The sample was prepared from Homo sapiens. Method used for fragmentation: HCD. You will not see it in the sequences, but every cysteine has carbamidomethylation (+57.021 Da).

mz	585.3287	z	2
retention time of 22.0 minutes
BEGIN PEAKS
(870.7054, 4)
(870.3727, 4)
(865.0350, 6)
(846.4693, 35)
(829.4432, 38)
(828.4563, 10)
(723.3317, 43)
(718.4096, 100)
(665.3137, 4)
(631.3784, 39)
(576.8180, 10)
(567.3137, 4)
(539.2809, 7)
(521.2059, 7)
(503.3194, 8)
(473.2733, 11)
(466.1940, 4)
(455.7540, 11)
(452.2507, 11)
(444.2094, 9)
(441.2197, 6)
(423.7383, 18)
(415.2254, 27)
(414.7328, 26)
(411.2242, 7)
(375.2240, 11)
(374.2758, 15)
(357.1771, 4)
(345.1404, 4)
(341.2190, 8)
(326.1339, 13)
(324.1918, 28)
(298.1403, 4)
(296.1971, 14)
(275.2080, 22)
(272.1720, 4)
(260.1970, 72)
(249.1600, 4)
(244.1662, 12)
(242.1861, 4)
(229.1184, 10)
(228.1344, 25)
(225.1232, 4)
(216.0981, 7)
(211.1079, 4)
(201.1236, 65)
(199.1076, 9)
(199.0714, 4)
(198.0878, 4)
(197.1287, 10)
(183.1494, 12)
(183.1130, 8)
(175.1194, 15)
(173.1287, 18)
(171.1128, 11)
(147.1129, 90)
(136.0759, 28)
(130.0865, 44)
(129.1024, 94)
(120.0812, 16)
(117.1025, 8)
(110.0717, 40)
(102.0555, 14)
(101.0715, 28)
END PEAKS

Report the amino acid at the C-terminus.
K, that is, lysine.

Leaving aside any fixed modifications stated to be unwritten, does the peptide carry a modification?
The answer is yes: cyclisation to pyroglutamate on the N-terminus.

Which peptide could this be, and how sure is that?
[-17.0265]-QLVQSGAEVKK [0.99]

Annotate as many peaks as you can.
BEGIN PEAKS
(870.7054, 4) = none
(870.3727, 4) = none
(865.0350, 6) = none
(846.4693, 35) = y8
(829.4432, 38) = y8-NH3
(828.4563, 10) = y8-H2O
(723.3317, 43) = none
(718.4096, 100) = y7
(665.3137, 4) = none
(631.3784, 39) = y6
(576.8180, 10) = parent-NH3²⁺
(567.3137, 4) = none
(539.2809, 7) = b5
(521.2059, 7) = none
(503.3194, 8) = y4
(473.2733, 11) = y9²⁺
(466.1940, 4) = none
(455.7540, 11) = none
(452.2507, 11) = b4
(444.2094, 9) = none
(441.2197, 6) = none
(423.7383, 18) = y8²⁺
(415.2254, 27) = y8-NH3²⁺
(414.7328, 26) = y8-H2O²⁺
(411.2242, 7) = none
(375.2240, 11) = none
(374.2758, 15) = y3
(357.1771, 4) = int(GAEV)
(345.1404, 4) = int(SGAE)
(341.2190, 8) = int(LVQ)
(326.1339, 13) = none
(324.1918, 28) = b3
(298.1403, 4) = none
(296.1971, 14) = a3
(275.2080, 22) = y2
(272.1720, 4) = none
(260.1970, 72) = none
(249.1600, 4) = none
(244.1662, 12) = none
(242.1861, 4) = none
(229.1184, 10) = int(EV)
(228.1344, 25) = int(VQ)
(225.1232, 4) = b2
(216.0981, 7) = int(QS)
(211.1079, 4) = int(EV-H2O)
(201.1236, 65) = int(EV-CO)
(199.1076, 9) = none
(199.0714, 4) = none
(198.0878, 4) = int(QS-H2O)
(197.1287, 10) = a2
(183.1494, 12) = none
(183.1130, 8) = none
(175.1194, 15) = none
(173.1287, 18) = none
(171.1128, 11) = none
(147.1129, 90) = y1
(136.0759, 28) = none
(130.0865, 44) = y1-NH3
(129.1024, 94) = y1-H2O
(120.0812, 16) = none
(117.1025, 8) = none
(110.0717, 40) = none
(102.0555, 14) = imm. E
(101.0715, 28) = imm. Q
END PEAKS

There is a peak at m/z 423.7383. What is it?
The peak at m/z 423.7383 is assigned to y8²⁺, which represents the last 8 residues (QSGAEVKK), charge 2+.

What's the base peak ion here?
The peak at m/z 718.4096 belongs to y7, i.e. the last 7 residues (SGAEVKK), charge 1+.

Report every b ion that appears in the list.
b2, b3, b4 and b5.

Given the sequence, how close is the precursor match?
Since the calculated m/z is 585.3299, the error works out to -2.0 ppm.